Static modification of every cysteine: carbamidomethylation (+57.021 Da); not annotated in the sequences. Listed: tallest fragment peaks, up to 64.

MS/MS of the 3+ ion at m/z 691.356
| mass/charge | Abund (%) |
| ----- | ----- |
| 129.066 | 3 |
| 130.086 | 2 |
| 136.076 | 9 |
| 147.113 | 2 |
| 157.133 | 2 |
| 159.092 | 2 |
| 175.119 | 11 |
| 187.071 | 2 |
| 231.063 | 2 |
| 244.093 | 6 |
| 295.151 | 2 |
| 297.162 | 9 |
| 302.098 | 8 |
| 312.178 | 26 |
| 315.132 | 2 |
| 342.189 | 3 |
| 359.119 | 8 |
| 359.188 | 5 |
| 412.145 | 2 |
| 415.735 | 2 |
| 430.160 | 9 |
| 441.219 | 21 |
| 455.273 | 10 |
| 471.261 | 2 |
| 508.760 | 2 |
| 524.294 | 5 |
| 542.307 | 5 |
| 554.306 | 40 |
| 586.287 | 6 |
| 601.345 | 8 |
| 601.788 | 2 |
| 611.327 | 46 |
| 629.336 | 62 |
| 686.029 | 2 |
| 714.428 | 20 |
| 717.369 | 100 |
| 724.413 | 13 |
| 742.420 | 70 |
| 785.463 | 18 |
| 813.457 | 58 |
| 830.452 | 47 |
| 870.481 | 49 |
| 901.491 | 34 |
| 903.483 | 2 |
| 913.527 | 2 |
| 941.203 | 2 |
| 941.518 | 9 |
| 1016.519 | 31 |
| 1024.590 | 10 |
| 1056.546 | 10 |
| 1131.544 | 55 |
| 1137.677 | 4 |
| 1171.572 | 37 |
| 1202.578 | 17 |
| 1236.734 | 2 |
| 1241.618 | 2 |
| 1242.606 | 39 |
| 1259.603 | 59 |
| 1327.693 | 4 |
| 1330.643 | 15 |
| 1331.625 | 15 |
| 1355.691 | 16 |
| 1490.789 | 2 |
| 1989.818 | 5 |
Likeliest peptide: RGGALSSLAGADDALYLEHR (99%)
Modifications: none; Calculated monoisotopic mass: 2071.0447 Da; Share of listed intensity explained: 93%; Bond coverage: 16 of 19; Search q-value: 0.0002; Protein: General transcription and DNA repair factor IIH helicase/translocase subunit XPB (LOC113501347, A0A7E5WC41); Observed mass: 2071.046 Da; Stretches of unproven order: R1-A4
Fragment ions: y(1) (175.12) | y(2) (312.18) | y(3) (441.22) | y(4) (554.31) | y(5) (717.37) | y(5)^2+ (359.19) | y(6) (830.45) | y(6)^2+ (415.74) | y(7) (901.49) | y(8) (1016.52) | y(8)^2+ (508.76) | y(9) (1131.54) | y(10) (1202.58) | y(10)^2+ (601.79) | y(11) (1259.60) | y(12) (1330.64) | b(4) (342.19) | b(5) (455.27) | b(6) (542.31) | b(7) (629.34) | b(8) (742.42) | b(9) (813.46) | b(10) (870.48) | b(11) (941.52) | b(11)^2+ (471.26) | b(12) (1056.55) | b(13) (1171.57) | b(13)^2+ (586.29) | b(14) (1242.61) | b(15) (1355.69) | y(2)-17 (295.15) | b(6)-18 (524.29) | b(7)-18 (611.33) | b(8)-18 (724.41) | a(7) (601.35) | a(8) (714.43) | a(9) (785.46) | a(11) (913.53) | a(15) (1327.69) | int. GA (129.07) | int. AD (187.07) | int. DD (231.06) | int. GAD (244.09) | int. ADD (302.10) | int. AGAD (315.13) | int. GADD (359.12) | imm Y (136.08)

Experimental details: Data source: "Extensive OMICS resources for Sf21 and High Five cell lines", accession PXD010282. The study's record names Spodoptera frugiperda and Trichoplusia ni. The sample: strain: High Five; material: cells; extract: tryptic peptides, high pH reversed-phase prefractionated; method: MaxQuant Andromeda peak list, HCD FTMS. Proteolysis: trypsin. Fragments with a clear isotope pattern were recalculated as singly charged ions.